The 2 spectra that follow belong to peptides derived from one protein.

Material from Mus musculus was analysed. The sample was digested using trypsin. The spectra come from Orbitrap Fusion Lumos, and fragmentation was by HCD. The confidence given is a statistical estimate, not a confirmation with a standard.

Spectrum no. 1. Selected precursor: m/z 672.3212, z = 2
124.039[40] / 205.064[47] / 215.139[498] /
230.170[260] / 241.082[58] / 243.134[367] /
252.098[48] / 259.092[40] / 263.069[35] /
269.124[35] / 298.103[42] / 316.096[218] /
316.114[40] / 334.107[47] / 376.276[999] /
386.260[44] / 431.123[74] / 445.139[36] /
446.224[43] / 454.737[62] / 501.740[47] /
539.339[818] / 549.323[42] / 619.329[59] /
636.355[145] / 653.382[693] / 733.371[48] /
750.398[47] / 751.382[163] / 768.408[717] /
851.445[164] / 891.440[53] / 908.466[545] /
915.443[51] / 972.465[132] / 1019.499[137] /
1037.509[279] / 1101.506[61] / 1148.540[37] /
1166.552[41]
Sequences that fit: {"LEEGM(ox)DNYK(tmt)": "99%"}
Fragment annotation: [(205.064, "internal-GM(ox)"), (215.139, "a2"), (230.170, "cleaved tag"), (241.082, "internal-EE-H2O"), (243.134, "b2"), (259.092, "internal-EE"), (263.069, "internal-M(ox)D"), (298.103, "internal-EEG-H2O"), (316.096, "internal-EGM(ox)-H2O"), (316.114, "internal-EEG"), (334.107, "internal-EGM(ox)"), (376.276, "y1"), (539.339, "y2"), (636.355, "y3-NH3"), (653.382, "y3"), (750.398, "y4-H2O"), (751.382, "y4-NH3"), (768.408, "y4"), (851.445, "y5-CH4SO"), (908.466, "y6-CH4SO"), (915.443, "y5"), (972.465, "y6"), (1037.509, "y7-CH4SO"), (1101.506, "y7"), (1166.552, "y8-CH4SO")]

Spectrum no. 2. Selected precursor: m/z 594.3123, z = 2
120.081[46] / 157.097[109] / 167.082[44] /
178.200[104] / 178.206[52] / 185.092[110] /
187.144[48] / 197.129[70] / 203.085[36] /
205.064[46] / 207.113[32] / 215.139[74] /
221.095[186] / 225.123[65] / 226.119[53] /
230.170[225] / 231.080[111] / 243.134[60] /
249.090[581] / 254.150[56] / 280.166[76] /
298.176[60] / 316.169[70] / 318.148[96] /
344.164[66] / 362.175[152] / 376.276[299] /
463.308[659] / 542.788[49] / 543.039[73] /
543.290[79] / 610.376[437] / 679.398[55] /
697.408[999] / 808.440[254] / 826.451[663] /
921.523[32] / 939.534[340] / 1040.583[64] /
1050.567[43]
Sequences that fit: {"M(ox)TLESFSK(tmt)": "99%"}
Fragment annotation: [(120.081, "Imm-F"), (185.092, "b2-CH4SO"), (187.144, "internal-TL-CO"), (197.129, "internal-TL-H2O"), (215.139, "internal-TL"), (221.095, "a2"), (225.123, "internal-LE-H2O"), (230.170, "cleaved tag"), (231.080, "b2-H2O"), (243.134, "internal-LE"), (249.090, "b2"), (298.176, "b3-CH4SO"), (344.164, "b3-H2O"), (362.175, "b3"), (376.276, "y1"), (463.308, "y2"), (610.376, "y3"), (679.398, "y4-H2O"), (697.408, "y4"), (808.440, "y5-H2O"), (826.451, "y5"), (921.523, "y6-H2O"), (939.534, "y6"), (1040.583, "y7")]

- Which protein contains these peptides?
  Glutathione S-transferase omega-1 (Gsto1, O09131).

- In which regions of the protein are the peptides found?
  MTLESFSK (115-122), LEEGMDNYK (153-161).

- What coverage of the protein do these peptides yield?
  7% of the protein: 17 of 240 residues.